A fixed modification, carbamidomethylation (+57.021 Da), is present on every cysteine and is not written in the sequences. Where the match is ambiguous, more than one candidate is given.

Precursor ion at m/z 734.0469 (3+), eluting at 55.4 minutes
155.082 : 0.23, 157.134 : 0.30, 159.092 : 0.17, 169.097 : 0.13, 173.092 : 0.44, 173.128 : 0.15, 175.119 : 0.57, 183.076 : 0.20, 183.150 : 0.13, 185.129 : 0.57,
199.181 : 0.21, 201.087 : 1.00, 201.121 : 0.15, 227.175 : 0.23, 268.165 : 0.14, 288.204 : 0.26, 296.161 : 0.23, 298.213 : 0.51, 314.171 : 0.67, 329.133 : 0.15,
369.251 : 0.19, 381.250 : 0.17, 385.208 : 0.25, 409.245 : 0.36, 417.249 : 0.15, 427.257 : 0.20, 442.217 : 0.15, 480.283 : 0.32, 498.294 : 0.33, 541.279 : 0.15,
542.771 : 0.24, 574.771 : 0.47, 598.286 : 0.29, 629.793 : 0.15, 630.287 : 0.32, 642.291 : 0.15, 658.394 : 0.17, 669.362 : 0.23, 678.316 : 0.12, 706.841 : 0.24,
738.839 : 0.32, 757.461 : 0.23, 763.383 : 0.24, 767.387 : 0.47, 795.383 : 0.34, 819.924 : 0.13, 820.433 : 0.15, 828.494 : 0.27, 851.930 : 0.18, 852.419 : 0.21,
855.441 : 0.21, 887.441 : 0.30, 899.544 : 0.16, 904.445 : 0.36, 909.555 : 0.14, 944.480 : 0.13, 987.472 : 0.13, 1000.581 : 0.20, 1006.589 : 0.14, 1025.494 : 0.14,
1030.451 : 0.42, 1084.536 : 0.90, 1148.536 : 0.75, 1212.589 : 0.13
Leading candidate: EALLALLAEQPM(ox)HGYQMIR
ID confidence: high
Other contenders: n/a
Modified residues: oxidation on M12; Elemental formula: C97H158N26O28S2; Calculated mass: 2199.1180 Da; Error: +0.4 ppm; Share of listed intensity explained: 70%; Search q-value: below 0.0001; Taxon: Frankia alni
Fragment matches:
ion	m/z
internal AL-CO	157.134
a2	173.092
y1	175.119
b2-H2O	183.076
internal AL	185.129
internal LL-CO	199.181
b2	201.087
internal LL	227.175
y2	288.204
b3-H2O	296.161
internal ALL	298.213
b3	314.171
internal ALLA	369.251
b4-H2O	409.245
b4	427.257
b5-H2O	480.283
b5	498.294
y9-CH4SO^2+	542.771
y9^2+	574.771
y10-NH3^2+	630.287
y12-CH4SO^2+	706.841
y12^2+	738.839
y13-CH4SO^2+	763.383
y6	767.387
y13^2+	795.383
y14-CH4SO^2+	819.924
y14-CH4SO^2+ isotope	820.433
y14^2+	851.930
y15-CH4SO^2+	855.441
y15^2+	887.441
y7	904.445
y9-CH4SO	1084.536
y9	1148.536
y10-CH4SO	1212.589

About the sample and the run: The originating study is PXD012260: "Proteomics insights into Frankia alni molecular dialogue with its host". The sample was sourced from Frankia alni ACN14a. Recorded for this sample: strain: ACN14a. Proteolysis: trypsin. Data acquired on Q Exactive.